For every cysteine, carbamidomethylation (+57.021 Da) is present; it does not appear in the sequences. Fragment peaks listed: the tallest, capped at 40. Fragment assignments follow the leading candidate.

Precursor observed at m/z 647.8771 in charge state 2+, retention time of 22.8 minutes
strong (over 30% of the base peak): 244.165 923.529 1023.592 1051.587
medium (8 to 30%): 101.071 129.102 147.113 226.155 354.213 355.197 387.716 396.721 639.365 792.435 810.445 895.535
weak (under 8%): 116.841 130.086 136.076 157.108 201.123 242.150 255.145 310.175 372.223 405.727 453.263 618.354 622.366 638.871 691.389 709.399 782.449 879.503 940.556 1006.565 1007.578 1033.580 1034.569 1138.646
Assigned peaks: imm. Q (101.07); y1-18 (129.10); y1-17 (130.09); y1 (147.11); internal IS (201.12); y2-18 (226.16); internal IQ (242.15); y2 (244.17); y3-18 (354.21); y3 (372.22); b8-18^2 (396.72); b8^2 (405.73); b9-18^2 (453.26); b6 (622.37); precursor-18^2 (638.87); precursor-17^2 (639.37); b7-18 (691.39); b7 (709.40); a8 (782.45); b8-18 (792.44); b8 (810.45); a9 (895.54); b9 (923.53); a10 (1023.59); b10-18 (1033.58); b10-17 (1034.57); b10 (1051.59); y11 (1138.65)
Top candidate: RPASPISTIQPK, probability 99%
Modifications: none
Mass error: -0.6 ppm
Bonds covered: 7 of 11
Protein: Complement component C8 gamma chain (C8G, P07360)
Protein positions: 28-39
Species: Homo sapiens
Measured neutral mass: 1293.740 Da
Stretches of unproven order: P2-I6

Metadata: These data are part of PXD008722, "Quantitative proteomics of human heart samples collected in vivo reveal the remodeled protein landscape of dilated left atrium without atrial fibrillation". The biological source of the sample is Homo sapiens. Recorded for this sample: material: right atrium biopsy; clinical group: mitral valve regurgitation; fraction: 4. Peptides were produced with trypsin as the protease. Acquisition details: instrument Q Exactive, fragmentation HCD.